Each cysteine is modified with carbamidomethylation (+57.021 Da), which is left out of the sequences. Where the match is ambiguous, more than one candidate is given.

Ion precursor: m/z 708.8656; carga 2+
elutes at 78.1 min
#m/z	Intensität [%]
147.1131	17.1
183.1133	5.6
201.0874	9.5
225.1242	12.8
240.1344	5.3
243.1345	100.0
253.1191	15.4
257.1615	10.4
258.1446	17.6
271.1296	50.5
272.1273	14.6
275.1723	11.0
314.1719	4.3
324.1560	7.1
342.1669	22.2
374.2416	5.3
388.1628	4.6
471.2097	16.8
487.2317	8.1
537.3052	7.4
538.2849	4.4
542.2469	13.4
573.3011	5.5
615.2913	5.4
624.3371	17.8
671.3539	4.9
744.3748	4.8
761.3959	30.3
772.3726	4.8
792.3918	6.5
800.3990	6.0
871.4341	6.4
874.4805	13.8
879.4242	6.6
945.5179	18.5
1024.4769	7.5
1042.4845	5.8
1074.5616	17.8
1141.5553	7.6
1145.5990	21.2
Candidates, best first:
1. (carb)-DLAEAIHSYVQK | more likely than not
Neutral mass: 1415.717 Da
Fragment ions:
* 761.3959 = y(6)
* 1145.5990 = y(10)
* 945.5179 = y(8)
* 1074.5616 = y(9)
* 624.3371 = y(5)
* 258.1446 = y(2)-NH3
* 147.1131 = y(1)
* 272.1273 = b(2)
* 874.4805 = y(7)
* 275.1723 = y(2)
* 257.1615 = y(2)-H2O
* 487.2317 = internal HSYV
* 537.3052 = y(4)
* 573.3011 = y(10)++
* 374.2416 = y(3)
* 744.3748 = y(6)-NH3
* 388.1628 = internal HSY
* 314.1719 = internal LAE

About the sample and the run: Species sampled: Bombyx mori. Conditions of this sample: material: whole animal; time: pupa, day 3 post-pupation; stage: pupa. The proteins were cleaved with trypsin. Instrument: Orbitrap Exploris 480; fragmentation: HCD.